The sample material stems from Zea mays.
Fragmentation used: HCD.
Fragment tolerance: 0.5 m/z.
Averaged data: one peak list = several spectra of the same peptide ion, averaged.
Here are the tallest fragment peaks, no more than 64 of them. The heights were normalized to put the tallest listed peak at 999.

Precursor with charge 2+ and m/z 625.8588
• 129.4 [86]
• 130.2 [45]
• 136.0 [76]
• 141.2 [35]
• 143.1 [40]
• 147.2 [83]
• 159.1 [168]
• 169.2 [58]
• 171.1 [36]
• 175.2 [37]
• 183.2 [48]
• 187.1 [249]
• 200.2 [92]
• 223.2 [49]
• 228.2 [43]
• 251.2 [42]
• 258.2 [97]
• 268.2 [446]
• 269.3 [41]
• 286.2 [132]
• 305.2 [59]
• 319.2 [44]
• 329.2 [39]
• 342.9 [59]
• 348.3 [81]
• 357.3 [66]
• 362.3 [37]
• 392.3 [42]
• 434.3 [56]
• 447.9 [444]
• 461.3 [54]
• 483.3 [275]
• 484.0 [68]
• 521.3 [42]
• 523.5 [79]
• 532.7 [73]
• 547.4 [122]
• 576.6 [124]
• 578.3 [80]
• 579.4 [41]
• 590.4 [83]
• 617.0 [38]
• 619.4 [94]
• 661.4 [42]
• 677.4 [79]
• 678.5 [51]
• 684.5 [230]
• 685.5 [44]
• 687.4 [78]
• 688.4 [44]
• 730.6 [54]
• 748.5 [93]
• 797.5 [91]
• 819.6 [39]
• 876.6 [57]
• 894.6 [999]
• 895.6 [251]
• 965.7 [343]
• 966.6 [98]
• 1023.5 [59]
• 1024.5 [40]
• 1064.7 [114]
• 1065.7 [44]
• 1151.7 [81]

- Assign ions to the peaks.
  147.2 y1 +K | 305.2 y3 +SA | 434.3 y4 +E | 547.4 y5 +L | 684.5 y6 +H | 342.9 y6^2+ | 797.5 y7 +L | 894.6 y8 +P | 447.9 y8^2+ | 965.7 y9 +A | 483.3 y9^2+ | 1064.7 y10 +V | 1151.7 y11 +S | 576.6 y11^2+ | 187.1 b2 +VS | 286.2 b3 +V | 357.3 b4 +A | 200.2 y2-H2O | 876.6 y8-H2O | 169.2 b2-H2O | 268.2 b3-H2O | 159.1 a2 | 258.2 a3 | 617.0 prec-H2O^2+ | 685.5 y6 isotope | 895.6 y8 isotope | 966.6 y9 isotope | 1065.7 y10 isotope

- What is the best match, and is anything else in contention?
  #1 VSVAPLHLESAK	confident, 99%

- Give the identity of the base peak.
  It is y8 at m/z 894.6: the last 8 residues (PLHLESAK), charge 1+.